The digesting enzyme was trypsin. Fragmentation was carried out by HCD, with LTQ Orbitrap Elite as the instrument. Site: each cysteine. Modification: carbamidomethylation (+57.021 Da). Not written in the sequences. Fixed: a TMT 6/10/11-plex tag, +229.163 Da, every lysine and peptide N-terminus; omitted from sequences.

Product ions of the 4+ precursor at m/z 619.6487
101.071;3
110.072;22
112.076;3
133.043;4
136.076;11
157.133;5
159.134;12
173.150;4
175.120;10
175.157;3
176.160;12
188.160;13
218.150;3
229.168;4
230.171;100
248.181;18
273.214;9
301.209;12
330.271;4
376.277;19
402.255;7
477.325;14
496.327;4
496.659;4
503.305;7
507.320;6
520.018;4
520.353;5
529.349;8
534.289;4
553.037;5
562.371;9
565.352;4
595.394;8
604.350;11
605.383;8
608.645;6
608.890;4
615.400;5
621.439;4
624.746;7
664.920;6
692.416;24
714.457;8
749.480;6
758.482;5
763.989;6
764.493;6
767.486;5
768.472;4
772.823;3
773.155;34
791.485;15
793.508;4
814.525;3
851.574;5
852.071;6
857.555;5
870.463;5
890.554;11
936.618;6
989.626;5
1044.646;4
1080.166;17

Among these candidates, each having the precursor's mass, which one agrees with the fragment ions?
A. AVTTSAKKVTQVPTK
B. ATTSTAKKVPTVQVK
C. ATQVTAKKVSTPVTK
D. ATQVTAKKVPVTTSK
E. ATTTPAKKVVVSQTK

E, namely ATTTPAKKVVVSQTK. The counts of b and y ions that match are 3 for A, 4 for B, 5 for C, 4 for D and 19 for E.

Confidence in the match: 0.99
Matched peaks:
* 376.277 = y1 +K
* 477.325 = y2 +T
* 605.383 = y3 +Q
* 692.416 = y4 +S
* 791.485 = y5 +V
* 890.554 = y6 +V
* 989.626 = y7 +V
* 936.618 = y11^2+
* 624.746 = y11^3+
* 301.209 = b1 +A
* 402.255 = b2 +T
* 503.305 = b3 +T
* 604.350 = b4 +T
* 565.352 = b7^2+ +PAK
* 496.327 = b8^3+ +K
* 793.508 = b9^2+ +V
* 529.349 = b9^3+
* 562.371 = b10^3+ +V
* 595.394 = b11^3+ +V
* 273.214 = a1
* 615.400 = p-17^4+
* 101.071 = imm. Q
* 230.171 = intact tag
* 496.659 = b8^3+ M+1